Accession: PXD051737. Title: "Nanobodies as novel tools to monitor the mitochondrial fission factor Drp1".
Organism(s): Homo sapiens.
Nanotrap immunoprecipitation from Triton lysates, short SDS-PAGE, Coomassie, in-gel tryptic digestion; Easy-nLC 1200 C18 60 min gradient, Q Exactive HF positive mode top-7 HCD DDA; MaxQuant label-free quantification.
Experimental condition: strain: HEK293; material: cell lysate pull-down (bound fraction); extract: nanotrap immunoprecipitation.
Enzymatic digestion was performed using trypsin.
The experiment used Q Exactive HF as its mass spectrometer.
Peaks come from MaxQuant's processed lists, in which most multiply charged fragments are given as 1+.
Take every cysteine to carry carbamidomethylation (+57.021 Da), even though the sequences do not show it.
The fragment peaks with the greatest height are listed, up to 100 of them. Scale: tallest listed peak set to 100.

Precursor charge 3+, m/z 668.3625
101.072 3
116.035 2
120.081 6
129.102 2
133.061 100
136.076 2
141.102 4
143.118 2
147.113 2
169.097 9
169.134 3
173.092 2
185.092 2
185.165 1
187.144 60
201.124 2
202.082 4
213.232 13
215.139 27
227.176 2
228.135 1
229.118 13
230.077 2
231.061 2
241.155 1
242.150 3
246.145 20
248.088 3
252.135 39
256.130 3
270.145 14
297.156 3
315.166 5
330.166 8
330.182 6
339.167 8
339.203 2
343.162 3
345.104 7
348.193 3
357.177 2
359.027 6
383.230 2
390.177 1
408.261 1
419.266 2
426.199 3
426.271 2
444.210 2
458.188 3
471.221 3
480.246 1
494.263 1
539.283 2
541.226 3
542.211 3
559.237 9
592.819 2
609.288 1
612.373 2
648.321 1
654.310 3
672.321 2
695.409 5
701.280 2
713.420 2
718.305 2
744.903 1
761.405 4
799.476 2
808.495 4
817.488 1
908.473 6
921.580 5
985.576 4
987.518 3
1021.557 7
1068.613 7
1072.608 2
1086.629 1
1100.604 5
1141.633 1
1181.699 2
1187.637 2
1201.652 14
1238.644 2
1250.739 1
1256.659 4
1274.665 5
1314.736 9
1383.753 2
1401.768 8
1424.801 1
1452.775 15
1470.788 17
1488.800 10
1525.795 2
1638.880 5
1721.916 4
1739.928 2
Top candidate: APKLLIYDASSLESGVPSR [0.65]; or other [0.35]
Precursor neutral mass: 2002.066 Da
Peak labels: 136.076 immonium Y, 141.102 a2+, 169.097 b2+, 744.903 b14++, 985.576 b9+, 1072.608 b10+, 1141.633 b11-H2O+, 1383.753 b13-H2O+, 1401.768 b13+, 1470.788 b14-H2O+, 1488.800 b14+